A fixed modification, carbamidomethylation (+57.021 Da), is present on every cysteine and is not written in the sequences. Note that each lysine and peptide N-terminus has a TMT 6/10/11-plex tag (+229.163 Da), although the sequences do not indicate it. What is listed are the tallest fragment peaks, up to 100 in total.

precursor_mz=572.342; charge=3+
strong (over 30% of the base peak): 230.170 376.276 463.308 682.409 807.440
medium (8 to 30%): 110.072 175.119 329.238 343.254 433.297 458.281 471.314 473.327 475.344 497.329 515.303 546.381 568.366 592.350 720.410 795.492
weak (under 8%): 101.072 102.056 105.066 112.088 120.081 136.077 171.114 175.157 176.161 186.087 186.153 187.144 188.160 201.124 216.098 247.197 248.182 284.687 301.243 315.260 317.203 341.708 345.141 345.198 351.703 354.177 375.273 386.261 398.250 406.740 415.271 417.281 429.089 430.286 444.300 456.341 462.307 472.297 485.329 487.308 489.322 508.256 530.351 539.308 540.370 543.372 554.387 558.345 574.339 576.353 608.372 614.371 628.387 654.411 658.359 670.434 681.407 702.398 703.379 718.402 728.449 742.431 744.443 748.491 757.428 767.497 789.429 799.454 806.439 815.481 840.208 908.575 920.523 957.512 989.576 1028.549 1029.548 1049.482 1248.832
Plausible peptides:
* VPAANILSQESK: confident, 99%
PTMs: only the fixed ones | Molecular formula: C70[13C]8H133N17[15N]2O23 | Monoisotopic mass: 1714.0031 Da | Backbone bonds with an ion: 10 of 11 | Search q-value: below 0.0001 | Precursor neutral mass: 1714.004 Da
Assigned peaks:
* 101.072 = immonium Q
* 102.056 = immonium E
* 186.087 = internal AN
* 201.124 = internal LS
* 216.098 = internal SQ
* 230.170 = cleaved tag
* 301.243 = a1
* 329.238 = b1
* 345.141 = internal SQE
* 351.703 = y4-H2O++
* 354.177 = internal PAAN
* 376.276 = y1
* 463.308 = y2
* 497.329 = b3
* 540.370 = a4
* 568.366 = b4
* 574.339 = y3-H2O
* 592.350 = y3
* 654.411 = a5
* 682.409 = b5
* 702.398 = y4-H2O
* 703.379 = y4-NH3
* 720.410 = y4
* 767.497 = a6
* 789.429 = y5-H2O
* 795.492 = b6
* 807.440 = y5
* 908.575 = b7
* 920.523 = y6

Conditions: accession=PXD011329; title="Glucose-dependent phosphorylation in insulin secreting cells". The analysed material came from Rattus norvegicus. Recorded for this sample: strain: INS-1E; material: cell lysate; medium: Krebs-Ringer bicarbonate HEPES buffer; multiplexed conditions: high glucose 16.7 mM and low glucose 2.5 mM at 5, 30 and 60 min. Protease used: trypsin. Source instrument: LTQ Orbitrap Elite.